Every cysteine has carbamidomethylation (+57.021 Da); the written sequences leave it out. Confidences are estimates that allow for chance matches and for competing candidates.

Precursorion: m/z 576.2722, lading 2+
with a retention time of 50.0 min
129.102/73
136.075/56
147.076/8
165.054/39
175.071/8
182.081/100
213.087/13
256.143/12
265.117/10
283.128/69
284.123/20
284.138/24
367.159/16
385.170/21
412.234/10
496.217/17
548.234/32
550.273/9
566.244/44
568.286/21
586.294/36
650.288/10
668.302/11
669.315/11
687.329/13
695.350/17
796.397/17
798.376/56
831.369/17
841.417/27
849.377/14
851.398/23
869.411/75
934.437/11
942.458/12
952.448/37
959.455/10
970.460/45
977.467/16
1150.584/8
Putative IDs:
1. SSKPWPDATY [99%]
Modified residues: none; Precursor error: +0.3 ppm; Explained intensity: 79%; Bonds covered: 6 of 9; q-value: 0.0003; From protein: Thyroid hormone receptor-associated protein 3 (THRAP3, Q9Y2W1); Protein positions: 219-228; Precursor neutral mass: 1150.530 Da
Ions assigned:
129.102/73 = ?
136.075/56 = immonium Y
147.076/8 = a2
165.054/39 = ?
175.071/8 = b2
182.081/100 = y1
213.087/13 = internal PD
256.143/12 = internal PW-CO
265.117/10 = y2-H2O
283.128/69 = y2
284.123/20 = internal PDA
284.138/24 = internal PW
367.159/16 = ?
385.170/21 = internal PDAT
412.234/10 = internal KPW
496.217/17 = internal PWPD
548.234/32 = y5-H2O
550.273/9 = ?
566.244/44 = y5
568.286/21 = b5-H2O
586.294/36 = b5
650.288/10 = ?
668.302/11 = internal PWPDAT
669.315/11 = ?
687.329/13 = ?
695.350/17 = ?
796.397/17 = ?
798.376/56 = b7
831.369/17 = y7-H2O
841.417/27 = a8
849.377/14 = y7
851.398/23 = b8-H2O
869.411/75 = b8
934.437/11 = ?
942.458/12 = a9
952.448/37 = b9-H2O
959.455/10 = y8-H2O
970.460/45 = b9
977.467/16 = y8
1150.584/8 = ?

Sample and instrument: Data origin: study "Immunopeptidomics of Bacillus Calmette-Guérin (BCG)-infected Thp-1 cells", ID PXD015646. Recorded for this sample: organism: Homo sapiens infected with Mycobacterium bovis BCG; strain: THP-1; material: macrophage-like cells (PMA-differentiated); treatment: infection with BCG-GFP; extract: HLA class I-bound peptides (W6/32 immunoprecipitation); fraction: pooled odd HPLC fractions. No protease step here; the peptides were measured undigested. The spectra were recorded on Orbitrap Fusion Lumos.